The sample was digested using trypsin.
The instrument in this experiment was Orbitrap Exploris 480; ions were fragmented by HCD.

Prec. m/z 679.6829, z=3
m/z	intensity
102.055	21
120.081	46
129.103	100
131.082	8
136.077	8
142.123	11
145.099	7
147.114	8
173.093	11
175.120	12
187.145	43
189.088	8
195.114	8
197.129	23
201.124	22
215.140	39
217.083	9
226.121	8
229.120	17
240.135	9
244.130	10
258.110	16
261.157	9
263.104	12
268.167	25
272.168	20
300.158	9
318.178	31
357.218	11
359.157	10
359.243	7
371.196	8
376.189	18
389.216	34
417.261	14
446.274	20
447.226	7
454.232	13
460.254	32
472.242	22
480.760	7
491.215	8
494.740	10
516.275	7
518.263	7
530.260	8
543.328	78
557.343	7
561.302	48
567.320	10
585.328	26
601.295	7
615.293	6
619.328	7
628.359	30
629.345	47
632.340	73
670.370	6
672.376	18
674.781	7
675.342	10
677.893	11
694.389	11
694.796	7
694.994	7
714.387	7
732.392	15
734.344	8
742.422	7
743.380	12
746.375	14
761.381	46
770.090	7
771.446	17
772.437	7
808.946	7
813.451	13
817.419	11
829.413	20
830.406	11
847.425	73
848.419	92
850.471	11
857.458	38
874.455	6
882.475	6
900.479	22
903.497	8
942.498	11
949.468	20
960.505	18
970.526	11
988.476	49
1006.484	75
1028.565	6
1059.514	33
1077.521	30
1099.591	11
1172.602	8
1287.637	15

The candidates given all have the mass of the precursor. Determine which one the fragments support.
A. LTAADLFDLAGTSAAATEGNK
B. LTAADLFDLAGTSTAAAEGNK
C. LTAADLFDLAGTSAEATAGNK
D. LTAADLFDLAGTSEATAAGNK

D; LTAADLFDLAGTSEATAAGNK. Matched b and y ions per candidate: 17 for A, 18 for B, 19 for C and 21 for D.

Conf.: 99%
Marked peaks: immonium E = 102.055, immonium F = 120.081, y1-H2O = 129.103, y2 2+ = 131.082, int(TA-CO) = 145.099, y1 = 147.114, int(TA) = 173.093, a2 = 187.145, int(TS) = 189.088, y4 2+ = 195.114, b2-H2O = 197.129, int(DL-CO) = 201.124, b2 = 215.140, int(SE) = 217.083, int(DL) = 229.120, y2-NH3 = 244.130, int(AAD) = 258.110, y2 = 261.157, int(FD) = 263.104, b3-H2O = 268.167, int(ADL) = 300.158, y3 = 318.178, b4 = 357.218, int(TAAD) = 359.157, int(AADL) = 371.196, int(DLF) = 376.189, y4 = 389.216, int(ADLF) = 447.226, b5-H2O = 454.232, y5 = 460.254, b5 = 472.242, int(DLFD) = 491.215, y11-H2O 2+ = 494.740, y12-H2O 2+ = 530.260, y6 = 561.302, b6-H2O = 567.320, b6 = 585.328, y7 = 632.340, b7-H2O = 714.387, b7 = 732.392, y8-H2O = 743.380, y8 = 761.381, b8-H2O = 829.413, y9-H2O = 830.406, b8 = 847.425, y9 = 848.419, b9-H2O = 942.498, y10 = 949.468, b9 = 960.505, y11-H2O = 988.476, y11 = 1006.484, y12-H2O = 1059.514, y12 = 1077.521, y13-H2O = 1172.602, y14-H2O = 1287.637